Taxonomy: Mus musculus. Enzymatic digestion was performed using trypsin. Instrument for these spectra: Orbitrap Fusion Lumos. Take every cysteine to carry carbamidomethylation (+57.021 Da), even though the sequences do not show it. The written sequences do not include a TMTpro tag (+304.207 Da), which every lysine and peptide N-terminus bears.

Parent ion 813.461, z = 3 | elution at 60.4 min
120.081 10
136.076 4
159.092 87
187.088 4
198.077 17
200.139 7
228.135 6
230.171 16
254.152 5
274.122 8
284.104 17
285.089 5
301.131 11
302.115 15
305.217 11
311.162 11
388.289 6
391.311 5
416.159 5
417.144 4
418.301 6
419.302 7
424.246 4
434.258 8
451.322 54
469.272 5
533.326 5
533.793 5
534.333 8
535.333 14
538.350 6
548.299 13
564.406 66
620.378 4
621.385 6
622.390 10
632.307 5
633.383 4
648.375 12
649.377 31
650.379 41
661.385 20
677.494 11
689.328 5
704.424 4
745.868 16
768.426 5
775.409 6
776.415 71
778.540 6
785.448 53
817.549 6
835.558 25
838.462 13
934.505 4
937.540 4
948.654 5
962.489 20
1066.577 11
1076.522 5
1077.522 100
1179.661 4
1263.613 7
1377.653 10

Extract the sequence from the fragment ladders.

The precursor ion at m/z 813.461 carries charge 3+, so its neutral mass is 2437.361 Da.

The y series goes from the C-terminus, and its starting value is water plus a proton (19.018):
y1 451.322: +432.304 = K(+304.21)
y2 564.406: +113.084 = L/I
y3 677.494: +113.088 = L/I
y4 778.540: +101.046 = T
y5 835.558: +57.018 = G
y6 948.654: +113.096 = L/I
MH+ exceeds the last y ion by 1489.71, corresponding to a gap (residues unknown)

b ions read from the N-terminal end; the starting point is a proton (1.007):
b1 434.258: +433.251 = E with the terminal +304.21
b2 548.299: +114.041 = N
b3 661.385: +113.086 = L/I
b4 776.415: +115.030 = D
b5 962.489: +186.074 = W
b6 1077.522: +115.033 = D
b7 1263.613: +186.091 = W
b8 1377.653: +114.040 = N

The complement of y 948.654 lies 113.07 from b 1377.653: L/I

The assignment is ENLDWDWNLIGTILK, and calculation gives its mass as 2437.350 Da. The masses do not tell L from I, so that choice is not read from the ladders.

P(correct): 99%
Peak annotations:
  451.322 y1+
  564.406 y2+
  677.494 y3+
  778.540 y4+
  835.558 y5+
  948.654 y6+
  434.258 b1+
  548.299 b2+
  661.385 b3+
  776.415 b4+
  962.489 b5+
  1077.522 b6+
  1263.613 b7+
  1377.653 b8+
  817.549 y5-H2O+
  937.540 y13-NH3++
  633.383 a3+
  934.505 a5+
  200.139 int. NL-CO
  228.135 int. NL
  274.122 int. DW-CO
  301.131 int. WN
  302.115 int. DW
  416.159 int. DWN
  417.144 int. DWD
  159.092 imm. W
  305.217 cleaved tag